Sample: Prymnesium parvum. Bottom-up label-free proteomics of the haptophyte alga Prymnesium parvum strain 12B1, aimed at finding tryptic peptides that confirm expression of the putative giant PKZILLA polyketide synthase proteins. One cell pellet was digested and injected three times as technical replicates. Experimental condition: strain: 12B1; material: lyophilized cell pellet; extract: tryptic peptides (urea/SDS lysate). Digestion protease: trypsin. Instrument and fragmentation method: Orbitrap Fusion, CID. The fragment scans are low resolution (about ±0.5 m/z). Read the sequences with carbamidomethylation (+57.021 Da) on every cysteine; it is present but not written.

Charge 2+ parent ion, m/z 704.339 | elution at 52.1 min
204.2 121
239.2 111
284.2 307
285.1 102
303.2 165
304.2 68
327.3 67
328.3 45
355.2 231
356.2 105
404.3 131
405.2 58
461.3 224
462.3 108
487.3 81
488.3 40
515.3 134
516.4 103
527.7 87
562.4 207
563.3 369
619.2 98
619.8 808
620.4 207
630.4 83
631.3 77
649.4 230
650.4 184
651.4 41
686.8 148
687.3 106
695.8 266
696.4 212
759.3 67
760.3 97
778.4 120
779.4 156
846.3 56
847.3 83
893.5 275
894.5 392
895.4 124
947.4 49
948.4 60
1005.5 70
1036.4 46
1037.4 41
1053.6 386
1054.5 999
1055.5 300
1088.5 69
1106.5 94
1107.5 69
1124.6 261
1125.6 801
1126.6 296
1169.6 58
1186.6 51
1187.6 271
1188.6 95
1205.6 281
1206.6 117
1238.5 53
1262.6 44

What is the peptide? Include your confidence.
GLLACDESTGTVGK (confidence 0.99)

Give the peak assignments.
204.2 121 y2
239.2 111 none
284.2 307 b3
285.1 102 none
303.2 165 y3
304.2 68 none
327.3 67 a4
328.3 45 none
355.2 231 b4
356.2 105 none
404.3 131 y4
405.2 58 none
461.3 224 y5
462.3 108 none
487.3 81 a5
488.3 40 none
515.3 134 b5
516.4 103 none
527.7 87 none
562.4 207 y6
563.3 369 none
619.2 98 y12++
619.8 808 none
620.4 207 none
630.4 83 b6
631.3 77 none
649.4 230 y7
650.4 184 none
651.4 41 none
686.8 148 none
687.3 106 none
695.8 266 none
696.4 212 none
759.3 67 b7
760.3 97 none
778.4 120 y8
779.4 156 none
846.3 56 b8
847.3 83 none
893.5 275 y9
894.5 392 none
895.4 124 none
947.4 49 b9
948.4 60 none
1005.5 70 none
1036.4 46 y10-NH3
1037.4 41 none
1053.6 386 y10
1054.5 999 none
1055.5 300 none
1088.5 69 b11-NH3
1106.5 94 y11-H2O
1107.5 69 none
1124.6 261 y11
1125.6 801 none
1126.6 296 none
1169.6 58 none
1186.6 51 b12-H2O
1187.6 271 none
1188.6 95 none
1205.6 281 none
1206.6 117 none
1238.5 53 none
1262.6 44 none

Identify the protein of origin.
Fructose-bisphosphate aldolase (AB1Y20_009812, A0AB34K5M0), residues 60 to 73.

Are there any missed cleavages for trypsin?
No missed cleavages.